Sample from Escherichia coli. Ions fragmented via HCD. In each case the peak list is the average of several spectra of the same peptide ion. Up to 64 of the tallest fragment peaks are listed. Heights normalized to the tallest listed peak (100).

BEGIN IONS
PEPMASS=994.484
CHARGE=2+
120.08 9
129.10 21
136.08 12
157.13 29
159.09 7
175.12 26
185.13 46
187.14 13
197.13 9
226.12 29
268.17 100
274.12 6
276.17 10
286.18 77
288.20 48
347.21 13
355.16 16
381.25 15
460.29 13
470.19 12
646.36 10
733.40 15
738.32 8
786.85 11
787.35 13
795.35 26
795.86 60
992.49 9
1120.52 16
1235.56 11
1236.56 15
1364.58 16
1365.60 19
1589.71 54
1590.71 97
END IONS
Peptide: ALTLPQEDEEESWLATR
Confidence: 0.99
PTMs: none; Formula: C86H134N22O32; Calculated monoisotopic mass: 1986.9535 Da; Backbone bonds with an ion: 12 of 16; Order taken from the database: A1-L2, P5-Q6
Identified fragments: 157.13 -> a2, 159.09 -> imm. W, 175.12 -> y1, 185.13 -> b2, 226.12 -> PQ internal, 268.17 -> b3-H2O, 274.12 -> SW internal, 276.17 -> y2, 286.18 -> b3, 347.21 -> y3, 355.16 -> PQE internal, 381.25 -> b4-H2O, 460.29 -> y4, 470.19 -> PQED internal, 646.36 -> y5, 733.40 -> y6, 738.32 -> y12-NH3^2, 786.85 -> y13-NH3^2, 787.35 -> y13-NH3^2 isotope, 795.35 -> y13^2, 1120.52 -> y9, 1235.56 -> y10, 1236.56 -> y10 isotope, 1364.58 -> y11, 1365.60 -> y11 isotope, 1589.71 -> y13, 1590.71 -> y13 isotope